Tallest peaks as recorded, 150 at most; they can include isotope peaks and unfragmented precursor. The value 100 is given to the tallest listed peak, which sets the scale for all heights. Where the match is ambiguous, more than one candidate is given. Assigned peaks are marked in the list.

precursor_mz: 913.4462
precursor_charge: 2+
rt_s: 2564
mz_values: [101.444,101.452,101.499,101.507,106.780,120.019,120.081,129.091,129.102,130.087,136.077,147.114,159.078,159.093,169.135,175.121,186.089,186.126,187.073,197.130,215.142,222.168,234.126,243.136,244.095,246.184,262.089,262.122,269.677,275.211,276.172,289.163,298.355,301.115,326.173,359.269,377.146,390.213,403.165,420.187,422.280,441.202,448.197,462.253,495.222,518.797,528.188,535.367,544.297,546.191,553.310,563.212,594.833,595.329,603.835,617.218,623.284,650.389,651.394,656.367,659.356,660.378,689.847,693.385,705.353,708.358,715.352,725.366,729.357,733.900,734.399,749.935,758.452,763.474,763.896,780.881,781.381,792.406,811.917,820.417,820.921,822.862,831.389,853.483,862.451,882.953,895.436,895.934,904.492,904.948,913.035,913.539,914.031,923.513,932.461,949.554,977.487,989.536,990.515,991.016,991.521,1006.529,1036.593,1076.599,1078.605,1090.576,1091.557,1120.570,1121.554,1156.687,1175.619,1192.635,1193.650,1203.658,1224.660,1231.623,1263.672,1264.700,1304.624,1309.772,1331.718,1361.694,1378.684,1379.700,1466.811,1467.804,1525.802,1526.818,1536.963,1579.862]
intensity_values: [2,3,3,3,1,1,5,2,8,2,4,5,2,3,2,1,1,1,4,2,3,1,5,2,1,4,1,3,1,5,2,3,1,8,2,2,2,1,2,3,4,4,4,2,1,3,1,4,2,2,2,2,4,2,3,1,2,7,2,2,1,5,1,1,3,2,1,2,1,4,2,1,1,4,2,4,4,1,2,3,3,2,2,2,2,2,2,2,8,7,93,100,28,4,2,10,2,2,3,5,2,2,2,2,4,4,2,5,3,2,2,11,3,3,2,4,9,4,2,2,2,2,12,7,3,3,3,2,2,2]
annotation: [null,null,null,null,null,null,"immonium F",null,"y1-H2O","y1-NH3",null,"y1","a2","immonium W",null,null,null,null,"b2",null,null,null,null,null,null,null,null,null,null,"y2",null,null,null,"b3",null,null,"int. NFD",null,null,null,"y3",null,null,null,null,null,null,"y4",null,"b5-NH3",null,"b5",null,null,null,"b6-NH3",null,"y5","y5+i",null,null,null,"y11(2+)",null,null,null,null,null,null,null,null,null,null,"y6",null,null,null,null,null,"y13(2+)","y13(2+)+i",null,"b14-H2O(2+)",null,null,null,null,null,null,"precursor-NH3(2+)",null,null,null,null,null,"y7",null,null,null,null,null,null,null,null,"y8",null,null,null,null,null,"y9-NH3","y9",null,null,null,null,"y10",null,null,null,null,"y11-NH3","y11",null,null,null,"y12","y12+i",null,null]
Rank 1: GENFDANEWIDLFKK
Probability correct: 99%
Modified residues: none
Monoisotopic mass: 1824.8683 Da
Mass error: +5.2 ppm
Cleavages seen: 13 of 14
Protein match: alpha-L-fucosidase (Celly_0442, F0R9F5)
Organism: Cellulophaga lytica

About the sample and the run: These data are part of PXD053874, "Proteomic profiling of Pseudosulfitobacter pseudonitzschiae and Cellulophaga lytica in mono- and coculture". The study's record names Cellulophaga lytica and Pseudosulfitobacter pseudonitzschiae. Proteolysis was carried out with trypsin. The measurements used Orbitrap Exploris 480 as the mass spectrometer and HCD for fragmentation.